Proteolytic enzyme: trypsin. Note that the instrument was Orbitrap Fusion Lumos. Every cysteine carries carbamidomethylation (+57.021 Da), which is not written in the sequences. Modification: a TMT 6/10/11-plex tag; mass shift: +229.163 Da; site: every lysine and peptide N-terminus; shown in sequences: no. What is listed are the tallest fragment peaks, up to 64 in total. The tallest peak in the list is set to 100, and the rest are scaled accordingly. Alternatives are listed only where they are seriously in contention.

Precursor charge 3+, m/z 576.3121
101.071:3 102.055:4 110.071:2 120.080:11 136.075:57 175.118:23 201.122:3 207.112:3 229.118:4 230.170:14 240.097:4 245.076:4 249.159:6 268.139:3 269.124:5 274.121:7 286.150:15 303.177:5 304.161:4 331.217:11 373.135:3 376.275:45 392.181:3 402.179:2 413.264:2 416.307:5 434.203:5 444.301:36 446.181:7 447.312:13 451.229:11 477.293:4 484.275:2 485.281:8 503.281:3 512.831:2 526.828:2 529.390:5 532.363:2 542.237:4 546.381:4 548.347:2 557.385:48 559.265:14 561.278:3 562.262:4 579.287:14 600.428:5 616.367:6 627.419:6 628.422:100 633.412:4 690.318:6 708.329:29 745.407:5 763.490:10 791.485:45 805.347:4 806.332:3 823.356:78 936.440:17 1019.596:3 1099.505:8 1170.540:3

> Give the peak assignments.
175.118: y1, 304.161: y2, 451.229: y3, 579.287: y4, 708.329: y5, 823.356: y6, 936.440: y7, 1099.505: y8, 1170.540: y9, 331.217: b1, 444.301: b2, 557.385: b3, 628.422: b4, 791.485: b5, 1019.596: b7, 286.150: y2-H2O, 434.203: y3-NH3, 561.278: y4-H2O, 562.262: y4-NH3, 690.318: y5-H2O, 805.347: y6-H2O, 806.332: y6-NH3, 416.307: a2, 529.390: a3, 600.428: a4, 763.490: a5, 201.122: internal ID-CO, 229.118: internal ID, 245.076: internal DE, 373.135: internal DEQ, 392.181: internal YID, 101.071: immonium Q, 102.055: immonium E, 120.080: immonium F, 136.075: immonium Y, 230.170: cleaved tag

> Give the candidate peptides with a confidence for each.
* TIIAYIDEQFER 0.99

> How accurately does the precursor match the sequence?
Theoretical m/z 576.3120; mass error +0.2 ppm.

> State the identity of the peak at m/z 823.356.
The signal at m/z 823.356 corresponds to y6, namely the last 6 residues (DEQFER), charge 1+.